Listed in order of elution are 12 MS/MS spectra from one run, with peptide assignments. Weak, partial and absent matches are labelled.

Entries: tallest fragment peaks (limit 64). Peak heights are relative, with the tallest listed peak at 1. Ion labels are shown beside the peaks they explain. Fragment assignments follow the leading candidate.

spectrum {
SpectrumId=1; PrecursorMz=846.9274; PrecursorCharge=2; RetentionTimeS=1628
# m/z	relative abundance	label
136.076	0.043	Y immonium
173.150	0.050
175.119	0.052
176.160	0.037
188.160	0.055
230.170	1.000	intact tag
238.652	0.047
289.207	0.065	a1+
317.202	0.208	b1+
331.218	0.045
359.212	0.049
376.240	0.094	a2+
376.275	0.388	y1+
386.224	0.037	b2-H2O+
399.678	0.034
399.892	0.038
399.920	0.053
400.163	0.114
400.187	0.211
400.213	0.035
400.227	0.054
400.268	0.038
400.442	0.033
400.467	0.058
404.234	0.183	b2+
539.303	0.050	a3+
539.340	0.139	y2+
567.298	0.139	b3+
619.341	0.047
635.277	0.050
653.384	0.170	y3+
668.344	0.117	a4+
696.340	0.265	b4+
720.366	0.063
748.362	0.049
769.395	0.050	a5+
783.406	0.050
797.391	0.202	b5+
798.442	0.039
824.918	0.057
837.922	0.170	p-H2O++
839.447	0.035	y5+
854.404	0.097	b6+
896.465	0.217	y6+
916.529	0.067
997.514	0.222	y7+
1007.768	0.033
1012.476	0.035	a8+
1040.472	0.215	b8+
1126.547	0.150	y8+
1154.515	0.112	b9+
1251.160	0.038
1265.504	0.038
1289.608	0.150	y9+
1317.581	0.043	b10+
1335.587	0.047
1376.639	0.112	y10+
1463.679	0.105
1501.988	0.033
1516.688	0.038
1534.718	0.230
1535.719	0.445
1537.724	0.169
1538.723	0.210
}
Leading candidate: [TMT6plex]-SSYETGGENYK[TMT6plex] (0.99)
Calculated monoisotopic mass: 1691.8408 Da
Share of listed intensity explained: 63%
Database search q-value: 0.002
Order taken from the database: G7-E8

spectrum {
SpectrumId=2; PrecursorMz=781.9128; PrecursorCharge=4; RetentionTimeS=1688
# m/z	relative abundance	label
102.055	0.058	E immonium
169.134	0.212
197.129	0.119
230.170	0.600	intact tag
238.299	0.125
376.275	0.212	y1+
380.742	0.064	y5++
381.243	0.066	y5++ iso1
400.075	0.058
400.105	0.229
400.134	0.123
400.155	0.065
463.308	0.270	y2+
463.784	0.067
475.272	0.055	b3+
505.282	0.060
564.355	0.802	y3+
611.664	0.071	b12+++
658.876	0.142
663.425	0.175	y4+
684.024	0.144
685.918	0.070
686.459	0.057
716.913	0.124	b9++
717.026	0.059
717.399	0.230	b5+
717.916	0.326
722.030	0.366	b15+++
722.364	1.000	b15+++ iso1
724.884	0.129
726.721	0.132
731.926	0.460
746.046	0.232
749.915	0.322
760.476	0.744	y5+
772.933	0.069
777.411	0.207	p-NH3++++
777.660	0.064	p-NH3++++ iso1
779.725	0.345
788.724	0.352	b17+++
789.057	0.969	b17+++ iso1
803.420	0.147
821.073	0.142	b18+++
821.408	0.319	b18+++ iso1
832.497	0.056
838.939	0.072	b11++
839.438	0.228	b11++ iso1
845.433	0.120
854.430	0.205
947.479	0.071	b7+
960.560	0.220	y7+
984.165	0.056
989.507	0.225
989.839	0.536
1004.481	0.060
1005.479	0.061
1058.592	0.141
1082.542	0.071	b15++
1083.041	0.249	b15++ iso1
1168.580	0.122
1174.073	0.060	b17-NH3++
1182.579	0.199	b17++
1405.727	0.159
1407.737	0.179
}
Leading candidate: [TMT6plex]-GSTIETEQK[TMT6plex]EDRSEDAEPVTSK[TMT6plex] as its M+1 isotope (0.99)
Calculated monoisotopic mass: 3122.6188 Da
Share of listed intensity explained: 59%
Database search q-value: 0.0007
Order taken from the database: G1-T3, I4-E5, T6-E7, Q8-K9, E10-D11, S13-D15, A16-E17

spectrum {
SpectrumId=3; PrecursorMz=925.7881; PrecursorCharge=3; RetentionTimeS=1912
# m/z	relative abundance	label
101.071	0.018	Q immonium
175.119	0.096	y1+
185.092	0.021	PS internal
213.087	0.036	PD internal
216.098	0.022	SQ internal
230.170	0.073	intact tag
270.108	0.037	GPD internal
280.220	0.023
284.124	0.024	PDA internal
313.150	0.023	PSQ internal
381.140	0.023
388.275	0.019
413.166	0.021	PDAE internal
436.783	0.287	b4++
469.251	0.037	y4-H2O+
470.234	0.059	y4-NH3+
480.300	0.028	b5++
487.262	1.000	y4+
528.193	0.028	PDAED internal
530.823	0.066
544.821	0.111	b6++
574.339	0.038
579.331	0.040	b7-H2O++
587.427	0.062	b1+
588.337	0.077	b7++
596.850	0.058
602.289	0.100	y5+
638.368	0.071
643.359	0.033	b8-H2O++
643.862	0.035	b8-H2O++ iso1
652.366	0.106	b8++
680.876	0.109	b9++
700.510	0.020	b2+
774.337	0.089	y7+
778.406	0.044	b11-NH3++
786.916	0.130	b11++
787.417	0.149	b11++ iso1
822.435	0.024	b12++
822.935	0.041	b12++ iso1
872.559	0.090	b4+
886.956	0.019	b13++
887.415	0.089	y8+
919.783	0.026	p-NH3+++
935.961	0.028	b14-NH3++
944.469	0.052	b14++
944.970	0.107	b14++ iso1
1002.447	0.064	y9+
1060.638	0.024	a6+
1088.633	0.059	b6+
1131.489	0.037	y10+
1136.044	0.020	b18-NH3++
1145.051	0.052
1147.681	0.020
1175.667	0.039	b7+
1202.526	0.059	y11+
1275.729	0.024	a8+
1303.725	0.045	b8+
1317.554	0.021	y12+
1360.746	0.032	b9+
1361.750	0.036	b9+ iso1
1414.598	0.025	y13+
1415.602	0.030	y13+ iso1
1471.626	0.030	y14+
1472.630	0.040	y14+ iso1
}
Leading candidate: [TMT6plex]-K[TMT6plex]LGDSESQGPDAEDLGDDPSQR as its M+1 isotope (0.99)
Calculated monoisotopic mass: 2773.3408 Da
Share of listed intensity explained: 91%
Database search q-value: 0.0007
Order taken from the database: G3-D4, G16-D17, P19-Q21

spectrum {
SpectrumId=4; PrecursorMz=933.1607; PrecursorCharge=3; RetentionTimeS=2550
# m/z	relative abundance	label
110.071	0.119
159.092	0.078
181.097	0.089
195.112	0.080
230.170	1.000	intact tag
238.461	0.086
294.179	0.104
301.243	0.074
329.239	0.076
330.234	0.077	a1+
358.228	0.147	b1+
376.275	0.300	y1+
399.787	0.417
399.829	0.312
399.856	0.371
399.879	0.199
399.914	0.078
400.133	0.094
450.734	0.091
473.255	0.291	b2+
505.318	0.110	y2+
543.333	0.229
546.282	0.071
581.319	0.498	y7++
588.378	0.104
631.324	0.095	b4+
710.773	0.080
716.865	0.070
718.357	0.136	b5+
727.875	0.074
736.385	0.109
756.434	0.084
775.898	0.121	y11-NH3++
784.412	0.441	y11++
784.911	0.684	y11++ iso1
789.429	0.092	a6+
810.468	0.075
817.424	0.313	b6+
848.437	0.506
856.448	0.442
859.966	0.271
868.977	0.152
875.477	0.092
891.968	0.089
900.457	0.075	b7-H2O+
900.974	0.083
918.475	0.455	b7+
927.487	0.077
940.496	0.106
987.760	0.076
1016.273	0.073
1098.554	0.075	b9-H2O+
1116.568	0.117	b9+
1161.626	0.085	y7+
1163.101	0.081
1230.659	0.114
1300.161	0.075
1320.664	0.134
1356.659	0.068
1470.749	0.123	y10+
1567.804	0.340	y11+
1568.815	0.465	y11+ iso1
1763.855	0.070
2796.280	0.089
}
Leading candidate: [TMT6plex]-QDGTSVTPTLPPPDLEREEEK[TMT6plex] as its M+1 isotope (0.99)
Calculated monoisotopic mass: 2795.4595 Da
Share of listed intensity explained: 51%
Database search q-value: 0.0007
Order taken from the database: G3-T4, P8-T9, P12-D14, L15-E19

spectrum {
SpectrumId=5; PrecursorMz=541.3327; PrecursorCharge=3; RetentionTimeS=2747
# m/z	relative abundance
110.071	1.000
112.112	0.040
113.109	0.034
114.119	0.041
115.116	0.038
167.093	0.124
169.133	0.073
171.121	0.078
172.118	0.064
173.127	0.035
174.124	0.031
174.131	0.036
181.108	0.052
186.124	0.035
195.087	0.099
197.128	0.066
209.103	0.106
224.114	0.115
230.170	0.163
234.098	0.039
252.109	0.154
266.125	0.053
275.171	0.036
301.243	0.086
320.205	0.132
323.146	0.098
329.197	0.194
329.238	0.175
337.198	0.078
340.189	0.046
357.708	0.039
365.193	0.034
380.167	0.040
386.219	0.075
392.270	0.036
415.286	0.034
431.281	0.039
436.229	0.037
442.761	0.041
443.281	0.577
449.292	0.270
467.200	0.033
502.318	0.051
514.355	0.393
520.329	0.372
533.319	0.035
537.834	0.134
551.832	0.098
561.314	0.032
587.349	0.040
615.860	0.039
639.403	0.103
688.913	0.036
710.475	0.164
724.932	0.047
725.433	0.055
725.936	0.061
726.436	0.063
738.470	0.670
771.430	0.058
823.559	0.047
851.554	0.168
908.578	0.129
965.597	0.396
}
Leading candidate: none found

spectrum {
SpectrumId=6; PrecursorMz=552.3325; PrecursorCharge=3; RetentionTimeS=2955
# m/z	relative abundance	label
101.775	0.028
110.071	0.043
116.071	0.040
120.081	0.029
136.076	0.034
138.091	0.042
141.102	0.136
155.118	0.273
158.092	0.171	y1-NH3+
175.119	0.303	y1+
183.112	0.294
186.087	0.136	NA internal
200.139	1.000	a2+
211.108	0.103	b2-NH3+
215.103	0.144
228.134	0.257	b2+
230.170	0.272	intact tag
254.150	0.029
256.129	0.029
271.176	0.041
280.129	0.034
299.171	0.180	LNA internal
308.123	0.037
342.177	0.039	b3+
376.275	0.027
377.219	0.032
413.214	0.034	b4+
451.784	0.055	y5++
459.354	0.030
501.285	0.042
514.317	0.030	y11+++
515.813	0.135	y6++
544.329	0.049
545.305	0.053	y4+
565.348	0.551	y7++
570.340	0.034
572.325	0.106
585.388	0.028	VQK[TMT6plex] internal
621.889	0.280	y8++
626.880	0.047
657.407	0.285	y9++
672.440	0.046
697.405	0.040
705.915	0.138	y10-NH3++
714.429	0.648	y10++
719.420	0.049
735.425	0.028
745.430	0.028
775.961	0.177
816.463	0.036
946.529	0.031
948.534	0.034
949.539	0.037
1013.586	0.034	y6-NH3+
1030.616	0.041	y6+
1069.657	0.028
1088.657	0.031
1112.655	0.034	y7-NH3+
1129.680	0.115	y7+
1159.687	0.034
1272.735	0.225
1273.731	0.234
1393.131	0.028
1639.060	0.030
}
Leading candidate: NLNAIVQK[TMT6plex]LQER (0.99)
Calculated monoisotopic mass: 1653.9729 Da
Share of listed intensity explained: 64%
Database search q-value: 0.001
Order taken from the database: L9-E11

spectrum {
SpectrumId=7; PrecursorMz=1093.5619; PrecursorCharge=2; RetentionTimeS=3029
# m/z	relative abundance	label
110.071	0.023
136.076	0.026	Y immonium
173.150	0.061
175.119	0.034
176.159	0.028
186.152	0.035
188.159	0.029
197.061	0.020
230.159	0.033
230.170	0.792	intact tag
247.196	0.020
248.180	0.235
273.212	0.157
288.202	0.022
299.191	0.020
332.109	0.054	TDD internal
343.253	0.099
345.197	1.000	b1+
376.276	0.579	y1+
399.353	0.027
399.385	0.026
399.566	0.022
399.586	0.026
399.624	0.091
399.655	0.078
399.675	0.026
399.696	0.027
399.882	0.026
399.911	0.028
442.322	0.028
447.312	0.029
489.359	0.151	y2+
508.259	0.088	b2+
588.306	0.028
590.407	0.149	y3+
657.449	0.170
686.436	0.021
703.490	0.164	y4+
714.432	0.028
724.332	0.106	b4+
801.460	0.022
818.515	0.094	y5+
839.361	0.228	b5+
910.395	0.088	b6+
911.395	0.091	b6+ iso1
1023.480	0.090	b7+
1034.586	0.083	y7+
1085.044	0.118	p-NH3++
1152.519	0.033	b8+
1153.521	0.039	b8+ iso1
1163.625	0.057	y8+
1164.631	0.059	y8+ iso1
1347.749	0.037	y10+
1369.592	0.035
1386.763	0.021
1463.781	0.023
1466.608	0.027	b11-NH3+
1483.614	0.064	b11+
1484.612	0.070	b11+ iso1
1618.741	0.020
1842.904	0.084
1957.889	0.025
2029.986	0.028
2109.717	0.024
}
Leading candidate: [TMT6plex]-N[Deamidated]YTDDAIETDDLTIK[TMT6plex] (0.99)
Calculated monoisotopic mass: 2185.1044 Da
Share of listed intensity explained: 71%
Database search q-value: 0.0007
Order taken from the database: T3-D4, T9-D10

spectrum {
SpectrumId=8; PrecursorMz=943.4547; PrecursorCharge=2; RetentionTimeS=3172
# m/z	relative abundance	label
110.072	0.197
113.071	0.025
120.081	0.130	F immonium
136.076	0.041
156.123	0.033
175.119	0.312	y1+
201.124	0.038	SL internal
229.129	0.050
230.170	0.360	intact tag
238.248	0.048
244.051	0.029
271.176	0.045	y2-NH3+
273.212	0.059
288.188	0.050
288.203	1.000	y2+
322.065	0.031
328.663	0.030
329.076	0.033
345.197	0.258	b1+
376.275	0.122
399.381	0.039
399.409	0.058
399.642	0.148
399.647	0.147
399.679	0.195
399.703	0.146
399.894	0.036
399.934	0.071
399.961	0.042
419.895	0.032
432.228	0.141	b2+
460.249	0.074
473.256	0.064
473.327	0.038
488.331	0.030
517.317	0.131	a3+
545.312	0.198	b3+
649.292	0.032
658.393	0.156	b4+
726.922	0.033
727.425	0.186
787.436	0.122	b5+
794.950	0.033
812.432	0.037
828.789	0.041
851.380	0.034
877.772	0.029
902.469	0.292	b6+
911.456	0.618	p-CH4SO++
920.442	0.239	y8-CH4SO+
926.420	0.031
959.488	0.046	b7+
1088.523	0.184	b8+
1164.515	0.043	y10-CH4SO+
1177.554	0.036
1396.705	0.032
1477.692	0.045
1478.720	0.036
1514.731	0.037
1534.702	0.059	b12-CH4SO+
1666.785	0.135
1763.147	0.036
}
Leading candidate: [TMT6plex]-DSLLQ[Deamidated]DGEFTM[Oxidation]DLR (0.99)
Calculated monoisotopic mass: 1884.8978 Da
Share of listed intensity explained: 62%
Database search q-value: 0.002
Order taken from the database: F9-D12

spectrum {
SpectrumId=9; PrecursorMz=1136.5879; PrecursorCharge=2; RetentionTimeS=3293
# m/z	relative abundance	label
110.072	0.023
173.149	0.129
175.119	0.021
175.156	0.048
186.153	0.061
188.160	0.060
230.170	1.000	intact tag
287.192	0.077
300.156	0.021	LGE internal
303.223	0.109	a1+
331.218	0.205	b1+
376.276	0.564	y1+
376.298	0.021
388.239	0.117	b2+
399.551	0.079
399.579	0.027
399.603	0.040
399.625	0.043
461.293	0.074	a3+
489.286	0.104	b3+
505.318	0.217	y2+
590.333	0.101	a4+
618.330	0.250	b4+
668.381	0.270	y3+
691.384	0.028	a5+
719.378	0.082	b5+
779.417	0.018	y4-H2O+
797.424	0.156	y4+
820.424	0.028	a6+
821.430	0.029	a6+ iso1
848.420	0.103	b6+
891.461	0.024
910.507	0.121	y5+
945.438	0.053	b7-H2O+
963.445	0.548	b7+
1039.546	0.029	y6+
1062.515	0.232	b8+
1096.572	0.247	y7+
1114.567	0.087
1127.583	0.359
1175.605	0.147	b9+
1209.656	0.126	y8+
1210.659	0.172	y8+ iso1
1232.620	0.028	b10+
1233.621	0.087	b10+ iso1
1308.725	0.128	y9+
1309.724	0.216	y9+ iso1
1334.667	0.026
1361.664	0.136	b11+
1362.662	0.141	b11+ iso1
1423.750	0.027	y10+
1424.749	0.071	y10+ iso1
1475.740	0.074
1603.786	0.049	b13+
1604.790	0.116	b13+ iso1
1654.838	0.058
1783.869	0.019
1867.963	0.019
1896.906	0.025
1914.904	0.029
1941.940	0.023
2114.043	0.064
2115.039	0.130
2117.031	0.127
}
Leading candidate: [TMT6plex]-TGTETEDVLGELEYEK[TMT6plex] as its M+1 isotope (0.99)
Calculated monoisotopic mass: 2270.1571 Da
Share of listed intensity explained: 78%
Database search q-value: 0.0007
Order taken from the database: none

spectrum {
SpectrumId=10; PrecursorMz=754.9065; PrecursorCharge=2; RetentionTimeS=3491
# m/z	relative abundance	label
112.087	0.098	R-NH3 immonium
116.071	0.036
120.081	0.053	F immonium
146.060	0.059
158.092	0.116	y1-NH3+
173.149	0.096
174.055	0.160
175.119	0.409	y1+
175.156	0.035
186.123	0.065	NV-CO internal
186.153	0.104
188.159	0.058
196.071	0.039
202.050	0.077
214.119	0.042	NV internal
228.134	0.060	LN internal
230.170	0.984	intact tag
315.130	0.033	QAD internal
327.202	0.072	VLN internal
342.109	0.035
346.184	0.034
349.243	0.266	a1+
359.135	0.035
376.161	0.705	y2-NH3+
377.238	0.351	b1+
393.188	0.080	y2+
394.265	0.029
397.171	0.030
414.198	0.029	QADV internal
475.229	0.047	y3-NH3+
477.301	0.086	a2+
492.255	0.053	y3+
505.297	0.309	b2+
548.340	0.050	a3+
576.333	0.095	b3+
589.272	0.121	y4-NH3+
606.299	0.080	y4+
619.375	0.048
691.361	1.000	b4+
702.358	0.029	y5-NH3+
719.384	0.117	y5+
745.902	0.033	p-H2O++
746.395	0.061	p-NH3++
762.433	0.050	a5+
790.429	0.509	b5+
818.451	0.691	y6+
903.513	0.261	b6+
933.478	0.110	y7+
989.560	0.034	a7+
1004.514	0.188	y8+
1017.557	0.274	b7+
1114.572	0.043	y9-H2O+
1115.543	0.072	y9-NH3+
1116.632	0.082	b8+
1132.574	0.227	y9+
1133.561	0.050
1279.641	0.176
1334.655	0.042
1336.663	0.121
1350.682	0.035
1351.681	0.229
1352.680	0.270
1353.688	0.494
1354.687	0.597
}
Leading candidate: [TMT6plex]-FQADVLNVW[Dioxidation]R (0.90)
Calculated monoisotopic mass: 1507.7986 Da
Share of listed intensity explained: 73%
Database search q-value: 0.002
Order taken from the database: none

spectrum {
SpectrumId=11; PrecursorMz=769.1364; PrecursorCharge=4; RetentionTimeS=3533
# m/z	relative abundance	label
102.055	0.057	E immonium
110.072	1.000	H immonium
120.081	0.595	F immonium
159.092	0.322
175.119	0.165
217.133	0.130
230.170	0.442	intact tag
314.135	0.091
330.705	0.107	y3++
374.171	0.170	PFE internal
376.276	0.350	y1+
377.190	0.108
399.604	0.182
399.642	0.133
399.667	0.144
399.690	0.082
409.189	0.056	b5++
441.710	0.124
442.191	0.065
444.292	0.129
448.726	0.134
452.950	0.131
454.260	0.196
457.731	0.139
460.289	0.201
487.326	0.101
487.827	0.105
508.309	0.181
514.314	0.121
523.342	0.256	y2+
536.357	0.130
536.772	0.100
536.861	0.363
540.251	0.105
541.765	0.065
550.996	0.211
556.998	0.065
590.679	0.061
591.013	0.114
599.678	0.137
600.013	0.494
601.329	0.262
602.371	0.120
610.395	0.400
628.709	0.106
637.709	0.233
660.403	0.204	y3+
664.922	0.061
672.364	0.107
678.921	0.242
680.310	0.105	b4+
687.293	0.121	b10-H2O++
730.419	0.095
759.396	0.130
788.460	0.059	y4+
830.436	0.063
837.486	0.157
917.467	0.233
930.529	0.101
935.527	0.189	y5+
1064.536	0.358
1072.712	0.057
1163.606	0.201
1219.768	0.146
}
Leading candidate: [TMT6plex]-M[Oxidation]SSEHENTETFPFELIFQHFK[TMT6plex] as its M+1 isotope (0.90)
Calculated monoisotopic mass: 3071.5105 Da
Share of listed intensity explained: 32%
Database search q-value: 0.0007
Order taken from the database: M1-E4, E6-I16

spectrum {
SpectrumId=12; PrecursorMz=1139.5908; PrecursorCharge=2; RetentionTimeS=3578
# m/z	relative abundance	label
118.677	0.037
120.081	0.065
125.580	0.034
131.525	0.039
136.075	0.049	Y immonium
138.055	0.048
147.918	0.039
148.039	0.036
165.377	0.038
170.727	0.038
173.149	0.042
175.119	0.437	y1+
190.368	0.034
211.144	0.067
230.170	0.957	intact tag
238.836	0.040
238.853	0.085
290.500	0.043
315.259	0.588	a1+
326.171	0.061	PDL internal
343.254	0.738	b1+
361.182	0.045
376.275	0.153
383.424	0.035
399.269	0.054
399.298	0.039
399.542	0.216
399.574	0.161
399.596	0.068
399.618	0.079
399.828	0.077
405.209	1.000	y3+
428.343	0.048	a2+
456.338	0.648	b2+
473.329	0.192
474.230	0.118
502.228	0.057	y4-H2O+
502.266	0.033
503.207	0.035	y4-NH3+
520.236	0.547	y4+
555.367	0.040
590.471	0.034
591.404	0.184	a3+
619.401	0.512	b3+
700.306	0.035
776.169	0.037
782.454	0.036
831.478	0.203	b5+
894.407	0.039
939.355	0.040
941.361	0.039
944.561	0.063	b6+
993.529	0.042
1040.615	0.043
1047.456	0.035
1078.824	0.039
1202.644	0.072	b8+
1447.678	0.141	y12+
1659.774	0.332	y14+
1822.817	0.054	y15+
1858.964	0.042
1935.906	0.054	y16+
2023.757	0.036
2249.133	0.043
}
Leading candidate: [TMT6plex]-ILYPDLEEVQTLDN[Deamidated]TER (0.99)
Calculated monoisotopic mass: 2277.1579 Da
Share of listed intensity explained: 73%
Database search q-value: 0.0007
Order taken from the database: P4-D5, V9-D13, T15-E16

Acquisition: The analysed material came from Rattus norvegicus. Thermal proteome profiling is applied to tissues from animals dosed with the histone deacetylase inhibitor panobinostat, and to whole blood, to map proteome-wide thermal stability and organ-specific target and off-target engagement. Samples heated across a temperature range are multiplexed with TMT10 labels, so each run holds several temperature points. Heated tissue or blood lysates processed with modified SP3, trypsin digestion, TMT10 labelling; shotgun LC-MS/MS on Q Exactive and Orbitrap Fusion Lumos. Digestion protease: trypsin. Fragmentation was carried out by HCD.